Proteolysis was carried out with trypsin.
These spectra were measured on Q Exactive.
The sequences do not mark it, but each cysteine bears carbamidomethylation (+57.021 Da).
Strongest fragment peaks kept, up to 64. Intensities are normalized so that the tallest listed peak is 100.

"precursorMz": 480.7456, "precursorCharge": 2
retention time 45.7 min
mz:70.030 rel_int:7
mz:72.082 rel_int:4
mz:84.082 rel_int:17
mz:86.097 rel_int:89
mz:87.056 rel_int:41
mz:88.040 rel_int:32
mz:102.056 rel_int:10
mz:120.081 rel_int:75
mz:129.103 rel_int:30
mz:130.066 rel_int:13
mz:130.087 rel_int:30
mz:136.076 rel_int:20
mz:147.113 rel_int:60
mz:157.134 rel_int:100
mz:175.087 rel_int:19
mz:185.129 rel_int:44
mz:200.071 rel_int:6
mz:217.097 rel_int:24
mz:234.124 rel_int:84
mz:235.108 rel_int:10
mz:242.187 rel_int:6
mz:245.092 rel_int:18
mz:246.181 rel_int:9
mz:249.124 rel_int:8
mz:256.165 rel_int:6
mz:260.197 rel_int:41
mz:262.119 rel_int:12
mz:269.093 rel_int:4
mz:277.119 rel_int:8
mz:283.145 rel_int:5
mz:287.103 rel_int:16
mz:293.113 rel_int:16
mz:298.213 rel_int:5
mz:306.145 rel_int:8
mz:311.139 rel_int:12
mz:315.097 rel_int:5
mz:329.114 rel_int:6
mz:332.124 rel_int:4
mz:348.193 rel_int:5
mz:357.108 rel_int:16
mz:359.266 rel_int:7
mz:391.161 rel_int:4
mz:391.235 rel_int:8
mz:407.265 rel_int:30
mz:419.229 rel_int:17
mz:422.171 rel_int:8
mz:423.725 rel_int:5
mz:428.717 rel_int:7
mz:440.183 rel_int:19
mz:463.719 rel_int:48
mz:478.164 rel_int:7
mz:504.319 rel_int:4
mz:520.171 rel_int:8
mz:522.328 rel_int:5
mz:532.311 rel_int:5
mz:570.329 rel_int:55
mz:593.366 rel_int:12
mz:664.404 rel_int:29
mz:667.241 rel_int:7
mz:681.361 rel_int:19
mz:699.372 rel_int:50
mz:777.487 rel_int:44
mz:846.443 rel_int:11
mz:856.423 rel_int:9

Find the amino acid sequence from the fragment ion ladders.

For the precursor at m/z 480.7456 in charge state 2+, the neutral mass is 959.477 Da.

Reading from the C-terminal end, the y series starts at water plus a proton (19.018):
y1 147.113: +128.095 = K
y2 260.197: +113.084 = L/I
y3 407.265: +147.068 = F
y4 570.329: +163.064 = Y
y5 699.372: +129.043 = E
y6 846.443: +147.071 = F
Last y ion to whole peptide (MH+): 114.04 = N

With a proton (1.007) as the starting point, the b ladder from the N-terminus reads:
b2 262.119: +261.112 = possibly F + N
b3 391.161: +129.042 = E

Peptide: NFEYFLK | calculated mass: 959.475 Da. The mass differences alone cannot distinguish L from I.

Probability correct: 99%
Interpreted peaks: y(1) = 147.11; y(2) = 260.20; y(3) = 407.27; y(4) = 570.33; y(5) = 699.37; y(6) = 846.44; y(6)++ = 423.73; b(2) = 262.12; b(3) = 391.16; y(1)-H2O = 129.10; y(1)-NH3 = 130.09; y(2)-H2O = 242.19; y(5)-H2O = 681.36; b(2)-NH3 = 245.09; a(1) = 87.06; a(2) = 234.12; FE-CO internal = 249.12; FE internal = 277.12; YF-CO internal = 283.15; EY internal = 293.11; YF internal = 311.14; FEY-H2O internal = 422.17; FEY internal = 440.18; imm(K-NH3) = 84.08; imm(L/I) = 86.10; imm(E) = 102.06; imm(F) = 120.08; imm(Y) = 136.08
Further peaks fit a co-eluting peptide: AILAAYIVK, charge 2, m/z 481.31; its peaks: b(2) = 185.13; y(2) = 246.18; b(3) = 298.21; y(3) = 359.27; y(4) = 522.33; y(5) = 593.37; y(6) = 664.40; y(7) = 777.49